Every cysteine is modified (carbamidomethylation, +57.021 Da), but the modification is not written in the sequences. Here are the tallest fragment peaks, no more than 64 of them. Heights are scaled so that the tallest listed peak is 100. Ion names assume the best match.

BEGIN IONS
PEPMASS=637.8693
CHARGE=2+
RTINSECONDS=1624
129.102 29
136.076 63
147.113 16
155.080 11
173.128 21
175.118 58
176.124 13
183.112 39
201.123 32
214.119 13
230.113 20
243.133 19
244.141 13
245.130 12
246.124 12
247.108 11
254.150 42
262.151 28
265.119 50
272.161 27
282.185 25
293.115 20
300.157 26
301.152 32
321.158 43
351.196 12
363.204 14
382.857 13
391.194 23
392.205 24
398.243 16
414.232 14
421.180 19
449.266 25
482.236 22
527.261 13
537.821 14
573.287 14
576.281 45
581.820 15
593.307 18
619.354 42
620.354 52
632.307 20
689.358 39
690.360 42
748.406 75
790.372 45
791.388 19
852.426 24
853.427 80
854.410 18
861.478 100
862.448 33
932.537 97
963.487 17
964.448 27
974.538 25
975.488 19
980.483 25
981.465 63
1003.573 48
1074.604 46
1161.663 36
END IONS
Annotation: 932.54 y9 | 748.41 y7 | 1003.57 y10 | 1074.60 y11 | 254.15 b3-H2O | 183.11 b2-H2O | 1161.66 y12 | 201.12 b2 | 301.15 int SAAA | 129.10 y1-H2O | 272.16 b3 | 449.27 y4 | 173.13 a2 | 230.11 int SAA | 147.11 y1 | 537.82 y11^2 | 414.23 b5 | 214.12 int AAA
Rank 1: LSAAAIEAVSSKK (confidence 0.99)
Monoisotopic mass: 1273.7242 Da; Precursor error: -0.1 ppm; Explained intensity: 32%; Backbone bonds with an ion: 8 of 12; Order taken from the database: E7-V9, S10-K12

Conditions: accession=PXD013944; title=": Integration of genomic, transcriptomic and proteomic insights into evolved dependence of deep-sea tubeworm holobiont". For digestion, trypsin was used. Spectra were acquired on LTQ Orbitrap.